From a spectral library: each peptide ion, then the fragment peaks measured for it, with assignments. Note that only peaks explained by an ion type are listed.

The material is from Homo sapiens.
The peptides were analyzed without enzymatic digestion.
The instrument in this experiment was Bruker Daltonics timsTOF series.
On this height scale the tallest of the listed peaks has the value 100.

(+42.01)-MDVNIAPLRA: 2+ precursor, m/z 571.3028
214.115 1 int VN
289.078 9 b(2)
329.138 5 int DVN
360.154 2 a(3)
388.149 11 b(3)
439.257 6 y(4)-NH3
456.288 53 y(4)
484.181 4 b(4)-H2O
502.189 8 b(4)
527.325 69 y(5)
587.275 1 a(5)
615.275 4 b(5)
640.412 33 y(6)
737.421 5 y(7)-NH3
754.451 100 y(7)
836.495 4 y(8)-NH3
853.525 6 y(8)
951.526 5 y(9)-NH3
968.541 10 y(9)
Reliability: almost certain

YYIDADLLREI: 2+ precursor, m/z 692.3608
286.147 3 int RE
299.137 33 a(2)
327.131 16 b(2)
392.174 2 int YID
417.241 4 y(3)
440.219 2 b(3)
512.313 2 y(4)-H2O
520.283 2 y(9)-H2O++
530.324 10 y(4)
555.241 3 b(4)
626.275 3 b(5)
643.408 24 y(5)
741.411 1 y(6)-NH3
758.438 43 y(6)
829.469 28 y(7)
926.489 9 y(8)-H2O
944.499 87 y(8)
1057.583 100 y(9)
1123.566 3 b(9)
1220.649 4 y(10)
Reliability: almost certain

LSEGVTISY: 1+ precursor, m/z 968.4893
330.153 5 b(3)
369.169 9 b(4)-H2O
382.197 8 y(3)
387.180 19 b(4)
458.251 55 a(5)
468.244 16 b(5)-H2O
486.258 29 b(5)
564.302 9 y(5)-H2O
569.288 67 b(6)-H2O
587.301 39 b(6)
672.386 26 a(7)
682.370 100 b(7)-H2O
700.386 12 b(7)
769.408 28 b(8)-H2O
787.408 36 b(8)
855.394 8 y(8)
950.469 7 precursor-H2O
951.478 18 precursor-NH3
Reliability: almost certain

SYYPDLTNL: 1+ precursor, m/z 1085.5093
326.165 9 int PDL
347.189 14 y(3)
376.153 6 int YPD
427.211 12 int PDLT
626.236 5 b(5)
655.323 8 y(6)-NH3
672.353 100 y(6)
711.337 6 a(6)
721.310 4 b(6)-H2O
739.328 10 b(6)
812.388 5 a(7)
818.393 5 y(7)-NH3
822.369 8 b(7)-H2O
835.414 33 y(7)
840.384 14 b(7)
936.401 5 b(8)-H2O
954.420 4 b(8)
1068.503 9 precursor-NH3
Reliability: almost certain

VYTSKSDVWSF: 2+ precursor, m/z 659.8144
253.116 11 y(2)
263.137 3 b(2)
439.193 7 y(3)
488.212 8 int SDVW
524.753 10 b(9)-H2O++
577.277 3 b(10)++
579.307 6 b(5)
648.320 8 b(6)-H2O
651.311 3 precursor-NH3++
763.353 14 b(7)-H2O
781.370 23 b(7)
852.432 8 a(8)
862.431 29 b(8)-H2O
868.420 14 y(7)
880.433 72 b(8)
955.449 14 y(8)
1038.490 18 y(9)-H2O
1048.509 10 b(9)-H2O
1056.496 100 y(9)
1066.516 67 b(9)
1135.529 18 b(10)-H2O
1153.551 12 b(10)
1201.539 4 y(10)-H2O
1219.554 14 y(10)
Reliability: almost certain

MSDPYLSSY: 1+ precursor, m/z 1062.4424
233.122 3 int PY-CO
261.125 9 int PY
334.101 6 b(3)
356.154 6 y(3)
374.205 34 int PYL
431.149 14 b(4)
461.232 13 int PYLS
469.218 5 y(4)
489.236 6 int DPYL
566.221 31 a(5)
594.220 61 b(5)
679.309 23 a(6)
689.292 31 b(6)-H2O
707.301 100 b(6)
711.321 10 y(6)-H2O
729.341 50 y(6)
766.338 9 a(7)
776.319 25 b(7)-H2O
794.333 77 b(7)
844.360 7 y(7)
863.349 3 b(8)-H2O
881.364 33 b(8)
931.371 4 y(8)
1044.425 10 precursor-H2O
Reliability: almost certain